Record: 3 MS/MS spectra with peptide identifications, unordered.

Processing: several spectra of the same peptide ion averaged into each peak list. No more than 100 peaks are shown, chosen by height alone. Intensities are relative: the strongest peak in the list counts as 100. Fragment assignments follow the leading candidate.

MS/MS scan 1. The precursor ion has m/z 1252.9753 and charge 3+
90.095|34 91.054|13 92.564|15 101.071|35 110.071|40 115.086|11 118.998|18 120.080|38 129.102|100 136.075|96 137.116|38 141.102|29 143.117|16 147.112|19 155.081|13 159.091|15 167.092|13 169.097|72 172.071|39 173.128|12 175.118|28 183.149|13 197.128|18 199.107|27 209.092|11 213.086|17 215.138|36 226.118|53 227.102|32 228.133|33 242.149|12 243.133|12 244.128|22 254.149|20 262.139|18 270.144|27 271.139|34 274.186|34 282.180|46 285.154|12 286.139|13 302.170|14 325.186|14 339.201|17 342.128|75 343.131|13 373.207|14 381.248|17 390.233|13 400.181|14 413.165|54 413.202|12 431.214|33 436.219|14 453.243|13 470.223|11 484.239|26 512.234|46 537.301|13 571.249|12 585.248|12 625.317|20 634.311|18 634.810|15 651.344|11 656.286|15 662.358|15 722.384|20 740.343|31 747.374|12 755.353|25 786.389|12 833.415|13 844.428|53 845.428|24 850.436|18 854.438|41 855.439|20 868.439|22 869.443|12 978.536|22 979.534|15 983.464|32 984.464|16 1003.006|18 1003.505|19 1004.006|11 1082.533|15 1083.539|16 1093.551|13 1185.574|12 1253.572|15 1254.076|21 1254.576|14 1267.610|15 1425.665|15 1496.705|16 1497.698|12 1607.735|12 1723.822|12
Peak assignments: 147.112 y1, 262.139 y2, 390.233 y3, 537.301 y4, 651.344 y5, 722.384 y6, 850.436 y7, 978.536 y8, 1093.551 y9, 1425.665 y12, 1496.705 y13, 1723.822 y15, 1003.006 y18++, 244.128 b2, 470.223 b4, 585.248 b5, 656.286 b6, 755.353 b7, 868.439 b8, 983.464 b9, 1082.533 b10, 1267.610 b12, 634.311 b12++, 129.102 y1-H2O, 373.207 y3-NH3, 833.415 y7-NH3, 740.343 y13-NH3++, 1607.735 y14-NH3, 226.118 b2-H2O, 227.102 b2-NH3, 242.149 int(GIA), 270.144 int(TPA), 282.180 int(PAI), 285.154 int(VQG), 286.139 int(DAV), 302.170 int(TVT), 342.128 int(PED), 381.248 int(PAIV), 400.181 int(DVQG), 413.165 int(PEDA), 512.234 int(PEDAV), 625.317 int(PEDAVL), 101.071 imm Q, 120.080 imm F, 343.131 int(PED) isotope, 634.810 b12++ isotope, 869.443 b8 isotope, 979.534 y8 isotope, 984.464 b9 isotope, 1003.505 y18++ isotope, 1004.006 y18++ 2nd isotope, 1083.539 b10 isotope, 1497.698 y13 isotope
Best hit: DKPEDAVLDVQGIATVTPAIVQACTQDKQANFKDK - 99%
Calculated monoisotopic mass: 3755.9040 Da | Protein match: Acid stress chaperone HdeA (hdeA, P0AES9) | Protein's organism: Escherichia coli

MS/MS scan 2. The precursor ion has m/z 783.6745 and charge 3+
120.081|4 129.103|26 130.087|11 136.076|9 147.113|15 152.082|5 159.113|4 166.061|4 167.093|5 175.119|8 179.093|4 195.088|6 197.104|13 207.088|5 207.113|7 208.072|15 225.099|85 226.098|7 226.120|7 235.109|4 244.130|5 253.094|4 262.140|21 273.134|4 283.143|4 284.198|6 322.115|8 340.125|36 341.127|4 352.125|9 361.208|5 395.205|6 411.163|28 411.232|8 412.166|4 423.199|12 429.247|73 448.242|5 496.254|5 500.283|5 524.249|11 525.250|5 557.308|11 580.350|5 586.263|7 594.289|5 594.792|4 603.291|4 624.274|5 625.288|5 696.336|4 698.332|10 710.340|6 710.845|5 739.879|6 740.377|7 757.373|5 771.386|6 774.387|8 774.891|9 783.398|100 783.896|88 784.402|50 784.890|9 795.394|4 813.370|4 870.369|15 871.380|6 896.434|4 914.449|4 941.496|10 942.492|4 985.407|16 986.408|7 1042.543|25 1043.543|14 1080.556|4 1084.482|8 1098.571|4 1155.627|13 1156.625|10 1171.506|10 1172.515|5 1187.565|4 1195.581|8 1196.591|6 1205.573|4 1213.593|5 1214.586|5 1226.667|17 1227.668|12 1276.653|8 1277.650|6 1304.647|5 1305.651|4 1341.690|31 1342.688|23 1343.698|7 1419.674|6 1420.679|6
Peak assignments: 175.119 y1, 698.332 y5, 985.407 y8, 1084.482 y9, 1171.506 y10, 423.199 b4, 586.263 b5, 624.274 b11-H2O++, 395.205 a4, 120.081 imm F, 136.076 imm Y, 986.408 y8 isotope, 1172.515 y10 isotope
Best hit: DGLHYFSDDKSVDGDQTYMR - 99%
Calculated monoisotopic mass: 2348.0015 Da

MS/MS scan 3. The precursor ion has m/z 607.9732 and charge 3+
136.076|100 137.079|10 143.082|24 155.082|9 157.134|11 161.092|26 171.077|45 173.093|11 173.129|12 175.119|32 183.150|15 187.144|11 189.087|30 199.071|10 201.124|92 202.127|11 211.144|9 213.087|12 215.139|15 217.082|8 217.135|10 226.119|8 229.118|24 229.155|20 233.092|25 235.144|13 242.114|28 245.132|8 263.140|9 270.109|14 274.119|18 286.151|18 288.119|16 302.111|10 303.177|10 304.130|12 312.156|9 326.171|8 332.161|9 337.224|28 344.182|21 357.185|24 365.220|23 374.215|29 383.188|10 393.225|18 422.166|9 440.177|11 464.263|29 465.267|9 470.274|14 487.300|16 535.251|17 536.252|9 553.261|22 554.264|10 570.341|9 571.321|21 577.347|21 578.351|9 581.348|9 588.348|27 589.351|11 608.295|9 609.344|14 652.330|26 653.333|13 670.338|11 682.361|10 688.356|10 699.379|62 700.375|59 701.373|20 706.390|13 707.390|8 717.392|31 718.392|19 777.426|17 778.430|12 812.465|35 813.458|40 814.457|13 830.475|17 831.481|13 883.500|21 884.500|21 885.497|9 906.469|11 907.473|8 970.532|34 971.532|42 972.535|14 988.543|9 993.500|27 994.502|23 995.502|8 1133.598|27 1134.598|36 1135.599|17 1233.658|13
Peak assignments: 175.119 y1, 393.225 y3, 464.263 y4, 577.347 y5, 706.390 y6, 777.426 y7, 906.469 y8, 993.500 y9, 229.118 b2, 201.124 a2, 202.127 a2 isotope, 465.267 y4 isotope, 578.351 y5 isotope, 707.390 y6 isotope, 778.430 y7 isotope, 907.473 y8 isotope, 994.502 y9 isotope, 995.502 y9 2nd isotope
Best hit: DIAGLMN[Deamidated]ISEAELAFAR - 99%
Calculated monoisotopic mass: 1820.8979 Da

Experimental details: Sampled organism(s): Escherichia coli. Precursor fragmentation: HCD.